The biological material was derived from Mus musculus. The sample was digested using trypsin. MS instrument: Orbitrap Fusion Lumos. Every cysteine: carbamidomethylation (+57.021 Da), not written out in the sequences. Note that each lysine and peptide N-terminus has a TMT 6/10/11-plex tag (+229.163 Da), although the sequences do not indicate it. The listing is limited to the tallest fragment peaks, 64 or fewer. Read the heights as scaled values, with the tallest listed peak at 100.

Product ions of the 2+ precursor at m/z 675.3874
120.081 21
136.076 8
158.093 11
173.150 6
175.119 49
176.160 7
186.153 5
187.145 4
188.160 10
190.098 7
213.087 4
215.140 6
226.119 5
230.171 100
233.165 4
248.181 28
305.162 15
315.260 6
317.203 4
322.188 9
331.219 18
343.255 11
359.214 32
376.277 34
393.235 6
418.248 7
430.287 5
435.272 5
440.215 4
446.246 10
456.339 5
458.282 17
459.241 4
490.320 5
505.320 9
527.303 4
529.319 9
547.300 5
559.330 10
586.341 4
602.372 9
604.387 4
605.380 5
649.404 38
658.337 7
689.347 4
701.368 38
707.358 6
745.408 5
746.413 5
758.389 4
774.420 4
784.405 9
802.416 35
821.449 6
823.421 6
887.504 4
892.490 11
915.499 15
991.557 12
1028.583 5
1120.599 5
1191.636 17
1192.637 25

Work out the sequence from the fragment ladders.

Given a precursor m/z of 675.3874 and a charge of 2+, the neutral mass equals 1348.760 Da.

y ladder (C-terminus first), start = water + proton (19.018):
y1 175.119: +156.101 = R
y2 322.188: +147.069 = F
y3 435.272: +113.084 = L/I
y5 649.404: +214.132 = a gap that may be L/I + T (this step gives no order)
y7 821.449: +172.045 = a gap that may be D + G (this step gives no order)
y8 892.490: +71.041 = A
y9 991.557: +99.067 = V
Delta mass, final y ion to intact peptide (MH+): 358.21 = E with the terminal +229.16

b series read N-terminus first; origin at a proton (1.007):
b1 359.214: +358.207 = E with the terminal +229.16
b2 458.282: +99.068 = V
b3 529.319: +71.037 = A
b4 586.341: +57.022 = G
b5 701.368: +115.027 = D
b6 802.416: +101.048 = T
b7 915.499: +113.083 = L/I
b8 1028.583: +113.084 = L/I
Interval from the last b ion to the full peptide (MH+ less H2O): 303.17 = a gap that may be F + R (this step gives no order)

The peptide assignment is EVAGDTIIFR, for which the calculated mass is 1348.755 Da. The masses do not tell L from I, so that choice is not read from the ladders.

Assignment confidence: confident, 99%
Peak labels:
| m/z | ion |
|---|---|
| 120.081 | immonium F |
| 158.093 | y(1)-NH3 |
| 175.119 | y(1) |
| 187.145 | internal-TI-CO |
| 215.140 | internal-TI |
| 230.171 | tag ion |
| 305.162 | y(2)-NH3 |
| 322.188 | y(2) |
| 331.219 | a(1) |
| 359.214 | b(1) |
| 418.248 | y(3)-NH3 |
| 430.287 | a(2) |
| 435.272 | y(3) |
| 458.282 | b(2) |
| 529.319 | b(3) |
| 586.341 | b(4) |
| 649.404 | y(5) |
| 701.368 | b(5) |
| 774.420 | a(6) |
| 784.405 | b(6)-H2O |
| 802.416 | b(6) |
| 821.449 | y(7) |
| 887.504 | a(7) |
| 892.490 | y(8) |
| 915.499 | b(7) |
| 991.557 | y(9) |
| 1028.583 | b(8) |